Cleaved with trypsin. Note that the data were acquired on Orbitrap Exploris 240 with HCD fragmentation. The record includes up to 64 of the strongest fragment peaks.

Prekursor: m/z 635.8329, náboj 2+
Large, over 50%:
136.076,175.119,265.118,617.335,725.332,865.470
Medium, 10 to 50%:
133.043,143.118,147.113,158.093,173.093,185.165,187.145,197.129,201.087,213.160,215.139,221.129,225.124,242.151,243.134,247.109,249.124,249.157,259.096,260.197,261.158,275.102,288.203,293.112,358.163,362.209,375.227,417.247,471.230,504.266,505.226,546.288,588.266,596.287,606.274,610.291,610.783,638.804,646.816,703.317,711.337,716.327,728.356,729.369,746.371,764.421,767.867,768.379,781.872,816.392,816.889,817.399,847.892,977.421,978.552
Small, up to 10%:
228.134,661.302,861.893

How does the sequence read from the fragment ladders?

The 2+ precursor ion, m/z 635.8329, has neutral mass 1269.651 Da.

The y series is read from the C-terminus and starts from water plus a proton (19.018):
y1 147.113: +128.095 = K
y2 260.197: +113.084 = L/I
y3 375.227: +115.030 = D
y4 504.266: +129.039 = E
y6 764.421: +260.155 = a gap, perhaps F + L/I
y7 865.470: +101.049 = T
y8 978.552: +113.082 = L/I
Interval from the last y ion to the full peptide (MH+): 292.11 = a gap, perhaps E + Y

Together the steps give [gap 292.11]LT[gap 260.155]EDLK, with each open stretch written as its mass. I and L are not distinguished.

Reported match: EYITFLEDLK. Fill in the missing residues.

292.11 = EY (calculated 292.106)
260.155 = FL (calculated 260.152)
Total: 1269.649 Da calculated, 1269.651 Da from the precursor.

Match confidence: 99%
Annotation:
136.076	imm. Y
147.113	y1
260.197	y2
265.118	a2
275.102	b2-H2O
293.112	b2
358.163	LED internal
362.209	ITF internal
375.227	y3
504.266	y4
764.421	y6
865.470	y7
978.552	y8